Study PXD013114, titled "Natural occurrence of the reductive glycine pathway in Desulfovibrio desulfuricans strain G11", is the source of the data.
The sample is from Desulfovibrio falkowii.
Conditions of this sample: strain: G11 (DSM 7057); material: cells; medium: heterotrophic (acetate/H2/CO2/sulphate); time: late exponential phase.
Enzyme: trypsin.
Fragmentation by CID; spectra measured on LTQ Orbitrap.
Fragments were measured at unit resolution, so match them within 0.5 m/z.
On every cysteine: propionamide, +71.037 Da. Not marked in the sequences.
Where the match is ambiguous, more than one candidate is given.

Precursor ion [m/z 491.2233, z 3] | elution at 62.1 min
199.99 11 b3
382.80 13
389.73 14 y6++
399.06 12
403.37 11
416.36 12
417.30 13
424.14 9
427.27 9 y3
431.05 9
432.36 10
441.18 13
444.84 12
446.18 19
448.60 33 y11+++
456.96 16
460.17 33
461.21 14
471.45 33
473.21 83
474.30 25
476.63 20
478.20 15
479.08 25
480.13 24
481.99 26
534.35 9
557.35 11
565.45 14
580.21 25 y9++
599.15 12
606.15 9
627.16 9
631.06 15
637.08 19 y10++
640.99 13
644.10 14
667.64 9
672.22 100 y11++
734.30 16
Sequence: GAALYSMYTSDHR (highly likely)
Mods: none; Molecular formula: C63H94N18O21S; Precursor error: -5.5 ppm; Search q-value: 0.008; Observed mass: 1470.648 Da; Order not fixed by the main ion series: G1-A2, Y5-M7, Y8-S10, D11-R13